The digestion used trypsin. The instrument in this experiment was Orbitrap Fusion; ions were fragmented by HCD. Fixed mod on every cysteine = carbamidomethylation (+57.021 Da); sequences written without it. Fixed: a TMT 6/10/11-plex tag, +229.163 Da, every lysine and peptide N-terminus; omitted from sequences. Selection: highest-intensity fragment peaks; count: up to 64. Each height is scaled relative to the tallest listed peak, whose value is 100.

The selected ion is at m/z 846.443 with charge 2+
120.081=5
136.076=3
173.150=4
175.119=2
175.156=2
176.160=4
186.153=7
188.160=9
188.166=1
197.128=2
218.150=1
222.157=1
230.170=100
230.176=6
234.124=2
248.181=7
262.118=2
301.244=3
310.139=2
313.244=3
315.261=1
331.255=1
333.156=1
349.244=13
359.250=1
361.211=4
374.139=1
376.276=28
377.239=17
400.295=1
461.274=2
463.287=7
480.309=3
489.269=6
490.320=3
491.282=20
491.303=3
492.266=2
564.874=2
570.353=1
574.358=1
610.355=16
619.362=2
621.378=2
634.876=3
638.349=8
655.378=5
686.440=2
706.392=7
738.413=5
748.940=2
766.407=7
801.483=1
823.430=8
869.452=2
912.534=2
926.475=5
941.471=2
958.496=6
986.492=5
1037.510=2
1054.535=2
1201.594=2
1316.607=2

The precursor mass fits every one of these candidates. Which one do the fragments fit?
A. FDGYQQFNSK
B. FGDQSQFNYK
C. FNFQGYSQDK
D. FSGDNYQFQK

C = FNFQGYSQDK. How many b and y ions does each candidate match? 4 for A, 3 for B, 15 for C and 3 for D.

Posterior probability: 99%
Annotated peaks:
m/z 120.081: imm(F)
m/z 136.076: imm(Y)
m/z 230.170: whole tag
m/z 234.124: NF-CO internal
m/z 262.118: NF internal
m/z 333.156: FQG internal
m/z 349.244: a1
m/z 359.250: y1-NH3
m/z 376.276: y1
m/z 377.239: b1
m/z 463.287: a2
m/z 491.282: b2
m/z 491.303: y2
m/z 610.355: a3
m/z 619.362: y3
m/z 638.349: b3
m/z 706.392: y4
m/z 738.413: a4
m/z 766.407: b4
m/z 823.430: b5
m/z 869.452: y5
m/z 926.475: y6
m/z 958.496: a6
m/z 986.492: b6
m/z 1037.510: y7-NH3
m/z 1054.535: y7
m/z 1201.594: b8
m/z 1316.607: b9